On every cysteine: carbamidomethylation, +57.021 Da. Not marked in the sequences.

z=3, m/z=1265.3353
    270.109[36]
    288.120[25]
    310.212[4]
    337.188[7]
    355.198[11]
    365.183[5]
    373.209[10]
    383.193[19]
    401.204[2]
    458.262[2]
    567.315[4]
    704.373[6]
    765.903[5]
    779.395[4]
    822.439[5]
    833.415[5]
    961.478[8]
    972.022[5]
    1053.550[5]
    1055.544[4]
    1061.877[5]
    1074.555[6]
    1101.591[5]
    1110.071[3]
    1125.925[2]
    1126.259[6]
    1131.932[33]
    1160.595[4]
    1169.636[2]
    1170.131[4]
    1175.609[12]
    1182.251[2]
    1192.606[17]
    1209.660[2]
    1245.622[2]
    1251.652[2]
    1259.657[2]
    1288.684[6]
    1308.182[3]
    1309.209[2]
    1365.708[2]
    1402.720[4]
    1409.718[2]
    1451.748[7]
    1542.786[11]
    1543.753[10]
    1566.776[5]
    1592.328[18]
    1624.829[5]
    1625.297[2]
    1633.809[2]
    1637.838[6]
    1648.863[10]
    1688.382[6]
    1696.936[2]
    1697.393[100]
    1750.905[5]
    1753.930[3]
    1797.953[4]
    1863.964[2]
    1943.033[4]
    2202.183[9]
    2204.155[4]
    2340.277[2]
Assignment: EASIPIVN[Ammonia-loss]GLSDLYHPIQILADYLTLQEHYGSLK
How sure: 0.70
Neutral mass: 3792.984 Da
Assignments:
ion	m/z
y5	567.315
y6	704.373
y7	833.415
y8	961.478
y9	1074.555
y10	1175.609
y11	1288.684
y12	1451.748
y13	1566.776
y14	1637.838
y15	1750.905
y16	1863.964
y19	2202.183
y19++	1101.591
y20++	1170.131
y21++	1251.652
y22++	1308.182
y23++	1365.708
y27++	1542.786
y28++	1592.328
y29++	1648.863
y30++	1697.393
y31++	1753.930
b3	288.120
b4	401.204
y30-H2O++	1688.382
b3-H2O	270.109
b4-H2O	383.193
a4	373.209
precursor-NH3+++	1259.657
int PIV	310.212

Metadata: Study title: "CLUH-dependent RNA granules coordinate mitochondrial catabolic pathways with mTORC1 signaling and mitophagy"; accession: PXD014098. Organism of origin: Mus musculus. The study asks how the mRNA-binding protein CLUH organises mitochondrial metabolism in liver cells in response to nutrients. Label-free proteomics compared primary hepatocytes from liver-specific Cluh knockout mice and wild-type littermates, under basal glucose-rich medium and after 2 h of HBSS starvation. Recorded for this sample: material: primary hepatocytes; genotype: liver-specific Cluh knockout. The proteins had been digested by trypsin. Peptides were fragmented with HCD and the spectra were recorded on Q Exactive.